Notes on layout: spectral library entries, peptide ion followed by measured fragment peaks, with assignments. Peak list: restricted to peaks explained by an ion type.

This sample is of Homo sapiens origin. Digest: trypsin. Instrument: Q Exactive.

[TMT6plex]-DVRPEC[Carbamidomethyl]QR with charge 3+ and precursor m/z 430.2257
* 112.087 (32%) [Imm-R-NH3]
* 133.043 (11%) [Imm-C(cam)]
* 157.108 (4%) [y_1-H2O]
* 158.092 (11%) [y_1-NH3]
* 175.119 (39%) [y_1]
* 199.107 (9%) [PE-CO internal]
* 227.102 (15%) [PE internal]
* 230.170 (41%) [cleaved tag]
* 256.176 (17%) [VR internal]
* 286.150 (7%) [y_2-NH3]
* 289.095 (5%) [C[Carbamidomethyl]Q internal]
* 300.686 (8%) [b_3++]
* 303.177 (7%) [y_2]
* 345.153 (4%) [y_5++]
* 345.196 (100%) [b_1]
* 387.133 (7%) [PEC[Carbamidomethyl] internal]
* 413.735 (7%) [b_5++]
* 416.269 (14%) [a_2]
* 444.264 (19%) [b_2]
* 446.182 (6%) [y_3-NH3]
* 463.207 (29%) [y_3]
* 472.739 (41%) [y_7++]
* 482.271 (9%) [VRPE internal]
* 574.240 (8%) [y_4-H2O]
* 583.339 (20%) [b_3-NH3]
* 592.249 (22%) [y_4]
* 672.276 (14%) [y_5-NH3]
* 689.302 (74%) [y_5]
Confidence: confident, 99%

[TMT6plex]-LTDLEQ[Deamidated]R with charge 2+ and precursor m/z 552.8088
* 112.087 (10%) [Imm-R-NH3]
* 158.092 (23%) [y_1-NH3]
* 175.119 (78%) [y_1]
* 230.170 (82%) [cleaved tag]
* 286.150 (4%) [y_2-H2O]
* 287.134 (11%) [y_2-NH3]
* 304.161 (56%) [y_2]
* 312.154 (5%) [TDL-H2O internal]
* 315.258 (18%) [a_1]
* 330.165 (7%) [TDL internal]
* 343.253 (18%) [b_1]
* 444.301 (9%) [b_2]
* 546.287 (50%) [y_4]
* 559.327 (100%) [b_3]
* 644.417 (5%) [a_4]
* 672.412 (24%) [b_4]
* 762.362 (14%) [y_6]
* 773.458 (10%) [a_5]
* 801.450 (23%) [b_5]
Confidence: confident, 99%

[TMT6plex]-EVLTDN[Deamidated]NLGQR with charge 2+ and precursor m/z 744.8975
* 112.087 (5%) [Imm-R-NH3]
* 158.092 (14%) [y_1-NH3]
* 171.112 (10%) [LG internal]
* 175.119 (38%) [y_1]
* 186.087 (12%) [GQ internal]
* 230.077 (7%) [N[Deamidated]N internal]
* 230.170 (96%) [cleaved tag]
* 286.151 (5%) [y_2-NH3]
* 331.217 (25%) [a_1]
* 343.172 (9%) [y_3-NH3]
* 359.212 (68%) [b_1]
* 430.285 (15%) [a_2]
* 458.280 (42%) [b_2]
* 473.283 (6%) [y_4]
* 543.370 (6%) [a_3]
* 570.299 (14%) [y_5-NH3]
* 571.364 (22%) [b_3]
* 587.324 (100%) [y_5]
* 672.413 (9%) [b_4]
* 702.351 (33%) [y_6]
* 787.436 (22%) [b_5]
* 902.464 (18%) [b_6]
* 1016.504 (11%) [b_7]
* 1130.582 (5%) [y_10]
Confidence: confident, 99%